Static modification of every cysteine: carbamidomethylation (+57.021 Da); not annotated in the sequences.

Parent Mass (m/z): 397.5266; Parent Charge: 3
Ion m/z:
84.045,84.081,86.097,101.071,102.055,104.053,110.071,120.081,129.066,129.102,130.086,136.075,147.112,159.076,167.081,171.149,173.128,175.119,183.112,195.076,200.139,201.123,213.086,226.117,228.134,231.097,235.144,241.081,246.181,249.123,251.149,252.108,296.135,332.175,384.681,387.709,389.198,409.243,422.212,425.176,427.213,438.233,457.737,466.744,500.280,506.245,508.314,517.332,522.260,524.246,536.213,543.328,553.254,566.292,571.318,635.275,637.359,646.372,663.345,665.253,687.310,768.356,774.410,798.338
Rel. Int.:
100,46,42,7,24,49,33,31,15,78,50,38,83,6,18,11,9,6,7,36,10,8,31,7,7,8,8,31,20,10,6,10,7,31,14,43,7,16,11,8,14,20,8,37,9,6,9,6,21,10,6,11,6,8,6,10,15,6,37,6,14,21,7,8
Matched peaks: {"y1 +K": 147.11, "y2 +V": 246.18, "y3 +Y": 409.24, "y4 +V": 508.31, "y5 +E": 637.36, "y6 +H": 774.41, "y6++": 387.71, "y7++ +T": 438.23, "y8++ +G": 466.74, "y1-H2O": 129.10, "y1-NH3": 130.09, "y8-H2O++": 457.74, "y9-H2O++": 522.26, "b2-H2O": 241.08, "b5-H2O": 536.21, "b6-H2O": 665.25, "a1": 102.06, "a2": 231.10, "internal-GTH": 296.14, "internal-EGTH": 425.18, "immonium E-H2O": 84.05, "immonium K-NH3": 84.08, "immonium H": 110.07, "immonium Y": 136.08}
Peptide call: EEGTHEVYVK (confident, 99%)
Modified residues: none
Chemical formula: C52H79N13O19
Calculated monoisotopic mass: 1189.5615 Da
Explained intensity: 56%
Precursor neutral mass: 1189.558 Da
Residues the ladder does not order: none

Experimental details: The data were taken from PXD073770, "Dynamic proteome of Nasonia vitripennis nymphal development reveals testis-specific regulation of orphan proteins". Source organism: Nasonia vitripennis. Proteomic profiling of heads, legs and testes of Nasonia vitripennis males across four successive pupal stages (white, red-eyed white, bicolor, black nymph), with a focus on testis differentiation. Each tissue and stage was sampled as three independent pools of 64 wasps. The sample was digested using trypsin. Mass spectrometer: Q Exactive HF.